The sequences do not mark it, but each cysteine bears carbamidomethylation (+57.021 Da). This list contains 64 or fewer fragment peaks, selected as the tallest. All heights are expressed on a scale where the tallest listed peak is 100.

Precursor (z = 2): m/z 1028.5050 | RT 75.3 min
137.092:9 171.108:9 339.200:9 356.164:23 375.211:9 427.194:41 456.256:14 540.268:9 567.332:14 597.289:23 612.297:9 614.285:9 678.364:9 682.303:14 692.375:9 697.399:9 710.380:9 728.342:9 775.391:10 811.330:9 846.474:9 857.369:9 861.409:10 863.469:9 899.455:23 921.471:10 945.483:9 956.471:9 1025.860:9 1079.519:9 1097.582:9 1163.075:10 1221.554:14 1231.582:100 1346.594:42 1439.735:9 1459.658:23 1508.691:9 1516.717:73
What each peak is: {"1231.582": "y10", "1516.717": "y13", "1346.594": "y11", "427.194": "b4", "356.164": "b3", "597.289": "b6", "899.455": "y16^2+", "861.409": "y7", "339.200": "PALG internal", "540.268": "b5", "692.375": "b7-H2O", "710.380": "b7", "956.471": "y8-H2O"}
Likeliest peptide: [Gln->pyro-Glu]-QFPALGLDPCLLEDELDK, probable
Modified residues: cyclisation to pyroglutamate on the N-terminus | Elemental formula: C92H142N20O31S | Explained intensity: 58%

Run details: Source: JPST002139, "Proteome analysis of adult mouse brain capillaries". Origin (species): Mus musculus. The sample: time: adult. Enzyme used for proteolysis: trypsin. Source instrument: TripleTOF 5600.